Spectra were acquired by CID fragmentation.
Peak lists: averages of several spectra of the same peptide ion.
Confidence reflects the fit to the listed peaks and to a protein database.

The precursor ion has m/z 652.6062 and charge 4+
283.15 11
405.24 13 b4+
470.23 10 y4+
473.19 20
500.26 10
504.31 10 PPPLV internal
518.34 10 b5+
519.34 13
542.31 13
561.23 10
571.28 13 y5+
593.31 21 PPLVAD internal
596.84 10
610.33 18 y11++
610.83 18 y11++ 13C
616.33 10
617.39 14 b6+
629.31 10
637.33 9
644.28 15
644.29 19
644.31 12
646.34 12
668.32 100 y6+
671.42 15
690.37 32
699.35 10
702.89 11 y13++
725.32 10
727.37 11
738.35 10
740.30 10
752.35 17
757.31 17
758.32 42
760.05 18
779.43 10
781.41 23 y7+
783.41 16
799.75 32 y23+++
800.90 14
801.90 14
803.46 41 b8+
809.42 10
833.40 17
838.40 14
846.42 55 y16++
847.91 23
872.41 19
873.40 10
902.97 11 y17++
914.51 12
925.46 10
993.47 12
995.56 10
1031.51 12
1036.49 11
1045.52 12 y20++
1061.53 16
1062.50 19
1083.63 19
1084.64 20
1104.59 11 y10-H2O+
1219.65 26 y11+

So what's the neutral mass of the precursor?
Computed: 2606.396 Da. Method: (m/z − 1.00728) × 4.

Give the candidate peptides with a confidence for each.
LPPPLVADLN(+0.98)GDGKPEVLLPTHDAK
How sure: 99%

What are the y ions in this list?
y4, y5, y6, y7, y11, y13, y16, y17, y20 and y23.